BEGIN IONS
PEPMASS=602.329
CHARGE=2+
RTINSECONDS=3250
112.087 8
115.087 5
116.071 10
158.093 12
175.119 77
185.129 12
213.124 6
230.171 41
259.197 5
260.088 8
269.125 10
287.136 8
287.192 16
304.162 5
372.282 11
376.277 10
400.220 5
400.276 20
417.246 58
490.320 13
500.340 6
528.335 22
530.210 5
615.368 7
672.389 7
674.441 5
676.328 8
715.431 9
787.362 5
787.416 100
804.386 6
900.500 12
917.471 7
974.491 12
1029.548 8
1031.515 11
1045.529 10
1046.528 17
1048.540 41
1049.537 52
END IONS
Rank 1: (tmt)-GLQSGDLER
Posterior probability: 99%
Modifications: a TMT 6/10/11-plex tag on the N-terminus | Monoisotopic mass: 1202.6458 Da | Share of listed intensity explained: 67% | Protein: Nucleolar protein 56 (NOP56, Q12460) | Protein positions: 141-149 | Taxon: Saccharomyces cerevisiae | Order not fixed by the main ion series: none
Peak identities: imm. R-NH3 = 112.087; y1-NH3 = 158.093; y1 = 175.119; whole tag = 230.171; a1 = 259.197; SGD internal = 260.088; y2-NH3 = 287.136; b1 = 287.192; y2 = 304.162; a2 = 372.282; y3-NH3 = 400.220; b2 = 400.276; y3 = 417.246; a3 = 500.340; b3 = 528.335; b4 = 615.368; b5 = 672.389; y6 = 676.328; y7-NH3 = 787.362; b6 = 787.416; y7 = 804.386; b7 = 900.500; y8 = 917.471; b8 = 1029.548

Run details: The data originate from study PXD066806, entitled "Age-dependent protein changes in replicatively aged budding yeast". Species of origin: Saccharomyces cerevisiae. The study asks which nuclear proteins change in abundance in the earliest stages of replicative aging in budding yeast. Nuclei from young daughter cells (about 0-2 generations) and moderately aged mother cells (about 6-7 generations) from mini-chemostat aging devices were compared by TMT proteomics, with 5 biological replicates per group multiplexed together. Nuclei isolated with a kit, bead-beaten in urea buffer, reduced, alkylated, methanol/chloroform precipitated, trypsin digested, C18 desalted, TMT labelled and pooled; nano C18 LC, 2 h gradient, Q Exactive HF-X, HCD MS2. Digestion was done with trypsin.